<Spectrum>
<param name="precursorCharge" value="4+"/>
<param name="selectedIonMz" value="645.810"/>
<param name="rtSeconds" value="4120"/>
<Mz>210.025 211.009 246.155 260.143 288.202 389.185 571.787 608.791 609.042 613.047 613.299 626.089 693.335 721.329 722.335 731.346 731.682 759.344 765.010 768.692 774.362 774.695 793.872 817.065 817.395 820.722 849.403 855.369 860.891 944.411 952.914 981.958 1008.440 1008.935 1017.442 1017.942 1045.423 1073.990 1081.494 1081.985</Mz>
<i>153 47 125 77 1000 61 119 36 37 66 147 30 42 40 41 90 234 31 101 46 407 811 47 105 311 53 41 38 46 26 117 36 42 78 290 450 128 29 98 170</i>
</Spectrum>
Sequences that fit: {"MKENATRYPMSEHRPGEYDIR": 0.90}
PTMs: none; Elemental formula: C109H170N34O35S2; Calculated monoisotopic mass: 2579.2009 Da; Matched intensity: 53%; Bond coverage: 8 of 20; Order taken from the database: A5-Y8, P9-E12, H13-R14, P15-D19, I20-R21
Ions assigned: 260.143 b2 | 288.202 y2 | 389.185 b3 | 571.787 y9++ | 613.047 y20++++ | 613.299 y20++++ isotope | 693.335 y17+++ | 731.346 y18+++ | 765.010 b19+++ | 774.362 y19+++ | 774.695 y19+++ isotope | 793.872 y13++ | 817.065 y20+++ | 849.403 y7

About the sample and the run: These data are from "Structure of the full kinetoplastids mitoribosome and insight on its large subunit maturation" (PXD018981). The study covers Leishmania tarentolae and Trypanosoma cruzi cruzi. Digestion protease: trypsin. The instrument was Q Exactive.